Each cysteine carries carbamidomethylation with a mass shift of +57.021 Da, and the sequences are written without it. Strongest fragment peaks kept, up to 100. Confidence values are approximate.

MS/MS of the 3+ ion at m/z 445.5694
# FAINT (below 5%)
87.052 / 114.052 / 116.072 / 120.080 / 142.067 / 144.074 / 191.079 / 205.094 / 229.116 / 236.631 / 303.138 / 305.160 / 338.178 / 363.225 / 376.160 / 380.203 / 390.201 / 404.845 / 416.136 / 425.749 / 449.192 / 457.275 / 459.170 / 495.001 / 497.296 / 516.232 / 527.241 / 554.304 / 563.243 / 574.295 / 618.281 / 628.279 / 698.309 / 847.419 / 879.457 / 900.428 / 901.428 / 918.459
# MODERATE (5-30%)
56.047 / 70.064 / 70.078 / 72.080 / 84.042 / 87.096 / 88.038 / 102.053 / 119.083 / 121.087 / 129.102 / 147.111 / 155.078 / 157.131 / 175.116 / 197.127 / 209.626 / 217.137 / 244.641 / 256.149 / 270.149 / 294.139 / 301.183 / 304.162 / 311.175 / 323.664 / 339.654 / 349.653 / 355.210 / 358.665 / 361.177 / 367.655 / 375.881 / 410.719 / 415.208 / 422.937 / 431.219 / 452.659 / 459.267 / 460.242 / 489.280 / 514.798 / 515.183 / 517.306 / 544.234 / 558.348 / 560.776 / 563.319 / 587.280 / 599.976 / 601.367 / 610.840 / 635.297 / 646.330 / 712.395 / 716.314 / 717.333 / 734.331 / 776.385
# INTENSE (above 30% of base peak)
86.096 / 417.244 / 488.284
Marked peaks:
imm. L/I 86.096
a1 102.053
imm. F 120.080
y1 175.116
y4^2 244.641
b5-H2O^2 294.139
y5^2 301.183
y2 304.162
b6-H2O^2 358.665
b7-H2O^2 415.208
y3 417.244
y4 488.284
b5-H2O 587.280
y5 601.367
y6-H2O 712.395
b6-H2O 716.314
b6 734.331
b7 847.419
b8-NH3 901.428
b8 918.459
Assignment: EKFEAELALER
Posterior probability: 0.95
Modifications: none
Molecular formula: C59H95N15O20
Explained intensity: 38%
Bonds covered: 5 of 10
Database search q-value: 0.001

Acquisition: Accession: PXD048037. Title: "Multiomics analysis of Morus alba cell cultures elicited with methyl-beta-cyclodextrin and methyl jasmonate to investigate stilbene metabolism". organism=Morus alba. enzyme=trypsin. Precursors were fragmented using CID; instrument: 6550 iFunnel Q-TOF LC/MS.